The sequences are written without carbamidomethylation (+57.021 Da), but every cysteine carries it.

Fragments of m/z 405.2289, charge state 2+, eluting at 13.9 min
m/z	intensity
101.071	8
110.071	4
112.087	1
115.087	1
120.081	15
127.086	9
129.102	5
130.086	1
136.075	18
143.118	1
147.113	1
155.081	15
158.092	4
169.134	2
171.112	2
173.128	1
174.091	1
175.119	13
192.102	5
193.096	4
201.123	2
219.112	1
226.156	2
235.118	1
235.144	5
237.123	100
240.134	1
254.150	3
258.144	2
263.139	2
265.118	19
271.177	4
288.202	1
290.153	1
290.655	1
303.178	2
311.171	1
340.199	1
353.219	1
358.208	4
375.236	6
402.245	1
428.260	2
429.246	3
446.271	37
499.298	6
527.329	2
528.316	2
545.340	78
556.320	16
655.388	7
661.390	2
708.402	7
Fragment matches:
ion	m/z
y(1)	175.12
y(2)	288.20
y(3)	375.24
y(4)	446.27
y(5)	545.34
y(6)	708.40
b(2)	265.12
y(1)-17	158.09
y(2)-17	271.18
y(3)-17	358.21
y(4)-18	428.26
y(4)-17	429.25
y(5)-18	527.33
y(5)-17	528.32
a(2)	237.12
int(VA-28)	143.12
int(VA)	171.11
int(SL-28)	173.13
int(SL)	201.12
int(YV-28)	235.14
int(VAS-18)	240.13
int(VAS)	258.14
int(YV)	263.14
immonium R-17	112.09
immonium Y	136.08
Best match: TYVASLR (very high, 99%)
Formula: C36H60N10O11 | Precursor mass error: -1.3 ppm | Neutral mass: 808.443 Da | Order taken from the database: none

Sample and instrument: The peptides come from proteins digested with trypsin. Analysis was carried out on Orbitrap Exploris 480.